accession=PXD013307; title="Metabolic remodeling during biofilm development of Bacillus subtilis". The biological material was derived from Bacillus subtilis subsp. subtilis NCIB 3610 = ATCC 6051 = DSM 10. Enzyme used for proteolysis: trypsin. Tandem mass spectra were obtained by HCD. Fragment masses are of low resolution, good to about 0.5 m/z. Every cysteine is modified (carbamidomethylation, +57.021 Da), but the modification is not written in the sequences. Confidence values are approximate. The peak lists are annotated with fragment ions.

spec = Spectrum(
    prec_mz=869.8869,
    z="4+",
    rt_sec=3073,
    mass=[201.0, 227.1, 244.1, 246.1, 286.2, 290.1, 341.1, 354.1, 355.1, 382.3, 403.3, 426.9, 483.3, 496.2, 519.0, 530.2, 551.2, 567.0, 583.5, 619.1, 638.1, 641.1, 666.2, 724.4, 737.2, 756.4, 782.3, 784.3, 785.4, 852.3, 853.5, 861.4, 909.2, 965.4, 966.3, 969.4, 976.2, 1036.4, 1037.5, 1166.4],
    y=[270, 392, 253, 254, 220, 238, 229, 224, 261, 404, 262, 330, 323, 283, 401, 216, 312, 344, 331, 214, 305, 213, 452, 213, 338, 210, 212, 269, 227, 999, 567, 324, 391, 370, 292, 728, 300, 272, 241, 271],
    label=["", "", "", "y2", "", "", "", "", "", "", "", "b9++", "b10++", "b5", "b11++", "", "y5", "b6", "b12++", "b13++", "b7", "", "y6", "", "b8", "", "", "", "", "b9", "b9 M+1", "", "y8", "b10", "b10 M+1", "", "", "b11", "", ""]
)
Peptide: AGHTEAAVDLAEACGSPGAGVICEIMNEDGTM[Oxidation]AR (prob. 0.90)
Modified residues: oxidation on M32
Formula: C139H226N42O54S4
Monoisotopic mass: 3475.5112 Da
Backbone bonds with an ion: 13 of 33
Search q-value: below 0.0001
Source protein: Riboflavin biosynthesis protein RibBA (ribBA, P17620)
Residues: 139-172
Order taken from the database: A1-E5, C14-M26, N27-E28, G30-M32, A33-R34